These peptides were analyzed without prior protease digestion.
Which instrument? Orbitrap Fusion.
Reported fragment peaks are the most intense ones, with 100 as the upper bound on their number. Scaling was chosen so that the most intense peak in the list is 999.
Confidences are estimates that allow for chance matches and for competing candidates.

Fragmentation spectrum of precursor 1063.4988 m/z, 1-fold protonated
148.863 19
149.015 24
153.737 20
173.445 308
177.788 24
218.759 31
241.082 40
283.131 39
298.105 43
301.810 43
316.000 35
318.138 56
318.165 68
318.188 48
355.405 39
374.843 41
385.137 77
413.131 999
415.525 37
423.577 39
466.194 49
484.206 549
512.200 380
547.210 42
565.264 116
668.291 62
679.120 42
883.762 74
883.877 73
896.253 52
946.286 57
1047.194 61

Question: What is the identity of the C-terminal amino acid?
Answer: Y = tyrosine.

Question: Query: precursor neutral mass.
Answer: Multiplying (m/z − 1.00728) by 1 gives a neutral mass of 1062.492 Da.

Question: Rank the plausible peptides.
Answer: [Gln->pyro-Glu]-QEGDVVGITY, probability 99%

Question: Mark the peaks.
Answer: 283.131 = y2, 241.082 = b2, 298.105 = b3, 413.131 = b4, 512.200 = b5, 668.291 = b7, 385.137 = a4, 484.206 = a5